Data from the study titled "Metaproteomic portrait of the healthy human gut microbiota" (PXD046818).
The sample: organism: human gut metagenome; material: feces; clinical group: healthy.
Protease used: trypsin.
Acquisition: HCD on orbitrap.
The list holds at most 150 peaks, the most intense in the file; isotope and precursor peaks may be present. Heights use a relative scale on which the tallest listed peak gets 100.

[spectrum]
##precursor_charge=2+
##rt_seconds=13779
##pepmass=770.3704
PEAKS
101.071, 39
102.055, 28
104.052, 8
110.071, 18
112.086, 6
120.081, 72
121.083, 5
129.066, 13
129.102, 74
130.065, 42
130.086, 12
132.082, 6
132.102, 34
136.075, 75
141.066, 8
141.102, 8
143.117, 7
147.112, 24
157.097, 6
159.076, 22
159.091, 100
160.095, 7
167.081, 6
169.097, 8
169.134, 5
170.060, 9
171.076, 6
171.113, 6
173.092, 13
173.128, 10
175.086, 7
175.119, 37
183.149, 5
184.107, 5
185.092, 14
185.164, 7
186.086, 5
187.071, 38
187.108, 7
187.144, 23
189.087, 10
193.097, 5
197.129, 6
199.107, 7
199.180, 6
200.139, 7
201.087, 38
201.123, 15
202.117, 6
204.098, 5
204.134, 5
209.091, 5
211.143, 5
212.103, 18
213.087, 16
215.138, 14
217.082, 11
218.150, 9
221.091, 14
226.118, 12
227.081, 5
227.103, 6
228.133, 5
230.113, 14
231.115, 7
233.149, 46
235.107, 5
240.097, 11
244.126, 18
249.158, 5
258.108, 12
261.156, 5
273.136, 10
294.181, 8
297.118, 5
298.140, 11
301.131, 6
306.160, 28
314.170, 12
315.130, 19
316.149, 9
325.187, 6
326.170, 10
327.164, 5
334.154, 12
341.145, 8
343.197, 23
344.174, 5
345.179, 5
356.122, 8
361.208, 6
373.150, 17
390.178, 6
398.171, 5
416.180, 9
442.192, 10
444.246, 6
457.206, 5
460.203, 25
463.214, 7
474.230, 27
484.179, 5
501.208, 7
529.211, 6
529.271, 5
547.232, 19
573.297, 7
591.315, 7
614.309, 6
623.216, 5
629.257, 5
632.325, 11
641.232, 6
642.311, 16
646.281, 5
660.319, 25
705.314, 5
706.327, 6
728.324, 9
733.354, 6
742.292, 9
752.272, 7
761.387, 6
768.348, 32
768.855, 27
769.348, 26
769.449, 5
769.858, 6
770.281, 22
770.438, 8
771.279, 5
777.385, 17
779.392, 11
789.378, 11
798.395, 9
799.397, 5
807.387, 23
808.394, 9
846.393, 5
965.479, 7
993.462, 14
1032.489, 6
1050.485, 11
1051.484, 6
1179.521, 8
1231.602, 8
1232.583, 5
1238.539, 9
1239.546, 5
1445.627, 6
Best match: TDKDSLFWGEQTI
Conf.: secure
PTMs: none
Precursor mass error: +0.6 ppm
Bonds covered: 10 of 12
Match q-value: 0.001
Order taken from the database: T1-D2, K3-D4
Interpreted peaks: 101.071 imm Q, 102.055 imm E, 120.081 imm F, 121.083 imm F 13C, 132.102 y1, 159.091 imm W, 160.095 imm W 13C, 189.087 a2, 215.138 y2-H2O, 217.082 b2, 233.149 y2, 297.118 internal GEQ-H2O, 298.140 internal DSL-H2O, 315.130 internal GEQ, 316.149 internal DSL, 327.164 b3-H2O, 343.197 y3-H2O, 361.208 y3, 373.150 internal WGE, 416.180 internal GEQT, 442.192 b4-H2O, 444.246 internal KDSL, 460.203 b4, 501.208 internal WGEQ, 547.232 b5, 632.325 a6, 642.311 b6-H2O, 660.319 b6, 733.354 y6, 779.392 a7, 789.378 b7-H2O, 807.387 b7, 808.394 b7 13C, 993.462 b8, 1050.485 b9, 1051.484 b9 13C, 1179.521 b10